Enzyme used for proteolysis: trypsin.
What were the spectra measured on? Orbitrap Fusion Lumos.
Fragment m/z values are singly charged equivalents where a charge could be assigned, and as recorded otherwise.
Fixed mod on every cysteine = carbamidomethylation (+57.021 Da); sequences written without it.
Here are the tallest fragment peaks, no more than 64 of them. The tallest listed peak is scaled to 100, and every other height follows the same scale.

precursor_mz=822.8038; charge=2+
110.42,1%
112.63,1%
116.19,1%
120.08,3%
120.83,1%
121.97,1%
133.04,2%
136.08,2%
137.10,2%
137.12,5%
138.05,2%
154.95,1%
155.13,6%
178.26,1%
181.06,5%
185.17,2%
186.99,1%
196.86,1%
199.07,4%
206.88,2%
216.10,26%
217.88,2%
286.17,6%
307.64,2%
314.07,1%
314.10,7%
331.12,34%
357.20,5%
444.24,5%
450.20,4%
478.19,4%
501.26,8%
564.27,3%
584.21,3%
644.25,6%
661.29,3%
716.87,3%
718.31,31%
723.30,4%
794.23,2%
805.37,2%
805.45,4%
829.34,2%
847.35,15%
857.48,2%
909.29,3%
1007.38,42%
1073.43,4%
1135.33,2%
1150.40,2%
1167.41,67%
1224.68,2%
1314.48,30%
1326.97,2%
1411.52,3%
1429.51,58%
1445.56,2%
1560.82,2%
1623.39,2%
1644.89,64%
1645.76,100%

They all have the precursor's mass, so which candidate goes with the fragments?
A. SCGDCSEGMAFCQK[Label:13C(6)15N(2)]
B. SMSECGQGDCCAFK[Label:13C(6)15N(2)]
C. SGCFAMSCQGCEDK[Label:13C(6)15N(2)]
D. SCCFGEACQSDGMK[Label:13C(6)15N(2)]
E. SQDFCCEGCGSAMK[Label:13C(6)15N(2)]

E, namely SQDFCCEGCGSAMK[Label:13C(6)15N(2)]. Matches (b and y ions) = 1 for A, 1 for B, 1 for C, 2 for D and 16 for E.

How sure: high, 99%
Interpreted peaks: 120.08 Imm-F | 133.04 Imm-C(cam) | 137.12 y1-H2O | 155.13 y1 | 199.07 b2-NH3 | 216.10 b2 | 286.17 y2 | 314.10 b3-NH3 | 331.12 b3 | 357.20 y3 | 444.24 y4 | 450.20 a4 | 478.19 b4 | 501.26 y5 | 584.21 y10²⁺ | 661.29 y6 | 718.31 y7 | 829.34 y8-H2O | 847.35 y8 | 909.29 b7-H2O | 1007.38 y9 | 1167.41 y10 | 1314.48 y11 | 1429.51 y12